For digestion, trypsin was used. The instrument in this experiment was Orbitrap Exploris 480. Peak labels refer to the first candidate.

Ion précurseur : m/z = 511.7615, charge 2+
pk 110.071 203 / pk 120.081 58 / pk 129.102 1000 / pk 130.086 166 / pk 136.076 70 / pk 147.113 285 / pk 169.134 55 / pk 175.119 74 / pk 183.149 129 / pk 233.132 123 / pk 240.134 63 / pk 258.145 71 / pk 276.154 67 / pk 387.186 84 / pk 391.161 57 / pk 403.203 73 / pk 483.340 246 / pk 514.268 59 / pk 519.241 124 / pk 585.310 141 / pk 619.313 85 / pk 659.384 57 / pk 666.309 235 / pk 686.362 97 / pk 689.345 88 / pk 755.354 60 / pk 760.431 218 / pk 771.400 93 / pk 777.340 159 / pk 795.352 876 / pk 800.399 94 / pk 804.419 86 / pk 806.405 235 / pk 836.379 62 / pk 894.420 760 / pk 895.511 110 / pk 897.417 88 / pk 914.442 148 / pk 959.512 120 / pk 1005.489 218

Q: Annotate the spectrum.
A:
147.113: y1+
276.154: y2+
519.241: y4+
666.309: y5+
795.352: y6+
894.420: y7+
619.313: b5+
129.102: y1-H2O+
130.086: y1-NH3+
258.145: y2-H2O+
387.186: y3-NH3+
777.340: y6-H2O+
391.161: internal FDQ
120.081: imm F

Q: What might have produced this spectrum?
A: KVEFDQEK
Confidence: 99%

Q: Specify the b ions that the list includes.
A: b5.

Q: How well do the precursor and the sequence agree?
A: Referenced to the computed m/z of 511.7613, the error is +0.4 ppm.

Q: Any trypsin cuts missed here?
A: Yes, 1: after K1.